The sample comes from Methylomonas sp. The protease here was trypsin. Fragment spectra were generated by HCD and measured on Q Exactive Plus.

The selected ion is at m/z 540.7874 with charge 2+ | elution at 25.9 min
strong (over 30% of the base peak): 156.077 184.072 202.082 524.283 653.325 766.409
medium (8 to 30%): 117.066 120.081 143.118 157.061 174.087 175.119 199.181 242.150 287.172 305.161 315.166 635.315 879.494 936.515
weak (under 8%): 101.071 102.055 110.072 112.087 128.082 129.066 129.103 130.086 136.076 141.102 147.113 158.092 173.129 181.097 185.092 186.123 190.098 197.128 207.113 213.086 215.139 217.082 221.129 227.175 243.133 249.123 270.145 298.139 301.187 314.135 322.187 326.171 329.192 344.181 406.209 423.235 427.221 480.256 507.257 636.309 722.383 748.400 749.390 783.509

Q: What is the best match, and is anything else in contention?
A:
- (cam)-SGIIETTFR 0.90

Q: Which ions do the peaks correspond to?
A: 102.055: imm. E; 112.087: imm. R-NH3; 117.066: a_1; 120.081: imm. F; 158.092: y_1-NH3; 174.087: a_2; 175.119: y_1; 184.072: b_2-H2O; 199.181: internal II-CO; 202.082: b_2; 215.139: internal IE-CO; 221.129: internal TF-CO; 227.175: internal II; 243.133: internal IE; 249.123: internal TF; 287.172: a_3; 305.161: y_2-NH3; 315.166: b_3; 322.187: y_2; 326.171: internal IET-H2O; 344.181: internal IET; 406.209: y_3-NH3; 423.235: y_3; 507.257: y_4-NH3; 524.283: y_4; 635.315: y_5-H2O; 653.325: y_5; 748.400: y_6-H2O; 749.390: y_6-NH3; 766.409: y_6; 879.494: y_7; 936.515: y_8

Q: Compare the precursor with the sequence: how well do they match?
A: Theory gives m/z 540.7878; the error is then -0.8 ppm.

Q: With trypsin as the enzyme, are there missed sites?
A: The peptide contains none.